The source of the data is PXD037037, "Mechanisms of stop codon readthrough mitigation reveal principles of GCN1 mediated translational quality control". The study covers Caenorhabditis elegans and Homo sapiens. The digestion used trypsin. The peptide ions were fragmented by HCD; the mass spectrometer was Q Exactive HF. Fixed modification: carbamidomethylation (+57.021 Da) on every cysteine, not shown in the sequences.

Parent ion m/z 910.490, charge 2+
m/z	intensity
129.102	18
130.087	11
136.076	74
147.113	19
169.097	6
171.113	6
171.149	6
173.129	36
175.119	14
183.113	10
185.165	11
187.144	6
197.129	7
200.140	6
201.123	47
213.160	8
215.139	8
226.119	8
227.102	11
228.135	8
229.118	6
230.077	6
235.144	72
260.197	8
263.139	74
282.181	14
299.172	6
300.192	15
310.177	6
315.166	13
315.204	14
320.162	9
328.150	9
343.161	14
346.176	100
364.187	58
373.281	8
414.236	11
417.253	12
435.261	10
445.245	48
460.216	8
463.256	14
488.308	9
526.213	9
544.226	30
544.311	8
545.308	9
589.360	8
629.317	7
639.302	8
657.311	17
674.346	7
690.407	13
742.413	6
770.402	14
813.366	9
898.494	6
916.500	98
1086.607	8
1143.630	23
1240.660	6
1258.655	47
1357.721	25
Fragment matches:
| m/z | ion |
|---|---|
| 129.102 | y1-H2O |
| 130.087 | y1-NH3 |
| 136.076 | Imm-Y |
| 147.113 | y1 |
| 171.113 | int GI |
| 173.129 | int VT-CO |
| 183.113 | int VT-H2O |
| 201.123 | int VT |
| 227.102 | int PE |
| 228.135 | int GGI |
| 229.118 | int DL |
| 230.077 | int N[Deamidated]GG |
| 235.144 | a2 |
| 260.197 | y2 |
| 263.139 | b2 |
| 282.181 | int VTV-H2O |
| 300.192 | int VTV |
| 328.150 | int PET |
| 343.161 | int N[Deamidated]GGI |
| 346.176 | b3-H2O |
| 364.187 | b3 |
| 373.281 | y3 |
| 435.261 | a4 |
| 445.245 | b4-H2O |
| 463.256 | b4 |
| 488.308 | y4 |
| 544.226 | int PETTD |
| 544.311 | b5-H2O |
| 589.360 | y5 |
| 657.311 | int PETTDL |
| 690.407 | y6 |
| 898.494 | y8-H2O |
| 916.500 | y8 |
| 1086.607 | y10 |
| 1143.630 | y11 |
| 1258.655 | y12 |
| 1357.721 | y13 |
Ranked matches:
1) YVTVVN[Deamidated]GGIPETTDLLK (confidence 99%)
Modifications: deamidation on N6
Chemical formula: C82H134N18O28
Backbone bonds with an ion: 13 of 16
Measured neutral mass: 1818.965 Da